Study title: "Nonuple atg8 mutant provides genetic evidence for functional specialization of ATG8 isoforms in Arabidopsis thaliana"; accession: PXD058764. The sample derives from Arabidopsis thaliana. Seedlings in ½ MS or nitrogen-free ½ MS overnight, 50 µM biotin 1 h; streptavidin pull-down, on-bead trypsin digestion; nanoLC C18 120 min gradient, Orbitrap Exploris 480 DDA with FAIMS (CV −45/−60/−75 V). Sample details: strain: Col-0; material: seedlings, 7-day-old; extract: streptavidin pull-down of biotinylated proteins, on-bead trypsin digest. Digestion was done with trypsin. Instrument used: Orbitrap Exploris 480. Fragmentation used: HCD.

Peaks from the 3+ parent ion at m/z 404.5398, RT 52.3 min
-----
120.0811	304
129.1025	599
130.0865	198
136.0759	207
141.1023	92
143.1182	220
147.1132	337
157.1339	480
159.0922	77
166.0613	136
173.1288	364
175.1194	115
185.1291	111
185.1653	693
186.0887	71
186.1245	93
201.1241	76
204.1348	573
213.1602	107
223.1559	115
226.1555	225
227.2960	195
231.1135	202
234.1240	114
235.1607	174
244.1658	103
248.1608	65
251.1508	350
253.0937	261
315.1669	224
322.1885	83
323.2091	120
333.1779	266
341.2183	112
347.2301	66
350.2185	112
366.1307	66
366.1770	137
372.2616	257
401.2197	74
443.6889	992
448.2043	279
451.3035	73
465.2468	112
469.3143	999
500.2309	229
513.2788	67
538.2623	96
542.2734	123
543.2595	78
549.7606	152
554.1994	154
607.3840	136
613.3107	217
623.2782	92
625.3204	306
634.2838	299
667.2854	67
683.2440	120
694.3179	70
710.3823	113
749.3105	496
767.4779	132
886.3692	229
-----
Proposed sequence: IVLHDWN[+0.9840]EGK
Match confidence: 0.99
Mods: deamidation on N7 | Calculated monoisotopic mass: 1210.5982 Da | Precursor mass error: -0.5 ppm | Backbone bonds with an ion: 9 of 9 | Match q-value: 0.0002 | Observed mass: 1210.598 Da | Residues whose order the peaks leave open: none
Annotation:
- 129.1025: y1-H2O
- 130.0865: y1-NH3
- 147.1132: y1
- 159.0922: imm(W)
- 185.1653: a2
- 186.1245: y2-H2O
- 204.1348: y2
- 213.1602: b2
- 315.1669: y3-H2O
- 333.1779: y3
- 350.2185: internal-VLH
- 366.1770: internal-LHD
- 443.6889: y7++
- 448.2043: y4
- 465.2468: internal-VLHD
- 500.2309: y8++
- 549.7606: y9++
- 554.1994: internal-HDWN[+0.9840]
- 634.2838: y5
- 749.3105: y6
- 886.3692: y7